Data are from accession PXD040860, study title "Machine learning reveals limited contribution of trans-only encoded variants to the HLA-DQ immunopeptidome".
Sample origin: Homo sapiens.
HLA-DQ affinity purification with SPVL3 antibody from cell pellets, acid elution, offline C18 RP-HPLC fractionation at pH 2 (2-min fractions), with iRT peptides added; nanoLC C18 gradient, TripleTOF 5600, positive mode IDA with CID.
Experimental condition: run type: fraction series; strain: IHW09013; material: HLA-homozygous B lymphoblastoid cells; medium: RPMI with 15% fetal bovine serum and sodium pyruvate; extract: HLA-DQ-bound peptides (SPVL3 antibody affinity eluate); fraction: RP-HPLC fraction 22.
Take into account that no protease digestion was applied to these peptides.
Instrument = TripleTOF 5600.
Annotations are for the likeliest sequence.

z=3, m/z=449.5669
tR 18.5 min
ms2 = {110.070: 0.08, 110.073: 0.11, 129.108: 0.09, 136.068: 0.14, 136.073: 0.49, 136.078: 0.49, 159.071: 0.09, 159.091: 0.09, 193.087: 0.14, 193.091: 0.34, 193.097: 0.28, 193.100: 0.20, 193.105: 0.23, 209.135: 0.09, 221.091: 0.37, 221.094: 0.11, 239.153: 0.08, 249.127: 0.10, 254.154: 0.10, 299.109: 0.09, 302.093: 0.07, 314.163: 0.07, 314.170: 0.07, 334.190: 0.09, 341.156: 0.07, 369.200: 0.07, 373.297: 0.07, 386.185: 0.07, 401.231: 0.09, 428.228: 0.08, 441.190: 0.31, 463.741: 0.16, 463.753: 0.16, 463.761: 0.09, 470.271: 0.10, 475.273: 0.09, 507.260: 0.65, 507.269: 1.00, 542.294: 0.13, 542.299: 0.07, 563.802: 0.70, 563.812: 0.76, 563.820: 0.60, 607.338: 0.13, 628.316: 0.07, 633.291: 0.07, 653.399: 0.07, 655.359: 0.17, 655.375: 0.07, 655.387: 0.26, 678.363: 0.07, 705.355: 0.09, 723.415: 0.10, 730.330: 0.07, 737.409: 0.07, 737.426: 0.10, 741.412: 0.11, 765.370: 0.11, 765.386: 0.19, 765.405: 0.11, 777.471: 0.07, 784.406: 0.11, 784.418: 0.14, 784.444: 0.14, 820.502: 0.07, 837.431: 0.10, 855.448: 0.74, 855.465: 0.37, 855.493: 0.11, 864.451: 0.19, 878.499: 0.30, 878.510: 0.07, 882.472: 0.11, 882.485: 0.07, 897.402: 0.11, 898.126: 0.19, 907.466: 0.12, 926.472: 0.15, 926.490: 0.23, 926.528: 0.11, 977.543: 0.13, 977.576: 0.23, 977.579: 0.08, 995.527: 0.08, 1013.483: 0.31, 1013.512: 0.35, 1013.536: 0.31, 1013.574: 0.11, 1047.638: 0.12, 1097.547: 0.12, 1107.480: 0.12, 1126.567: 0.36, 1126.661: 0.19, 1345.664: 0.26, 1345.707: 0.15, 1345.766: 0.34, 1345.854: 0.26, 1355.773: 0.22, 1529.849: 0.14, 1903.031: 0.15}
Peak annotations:
y2 +VM	249.127
y3 +H	386.185
y4 +R	542.294
y5 +L	655.375
y6 +E	784.418
y7 +A	855.448
y7^2	428.228
y8 +A	926.490
y8^2	463.753
y9 +S	1013.512
y9^2	507.260
y10^2 +I	563.802
b2 +GY	221.091
y7-18	837.431
y9-18	995.527
a2	193.097
internal-AEL	314.170
internal-AELR	470.271
imm(H)	110.070
imm(Y)	136.078
Assignment: GYISAAELRHVM (prob. 0.99)
Modified residues: none
Elemental formula: C59H95N17O17S
Calculated mass: 1345.6813 Da
Mass error: -1.8 ppm
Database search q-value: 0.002
Residues whose order the peaks leave open: G1-Y2, V11-M12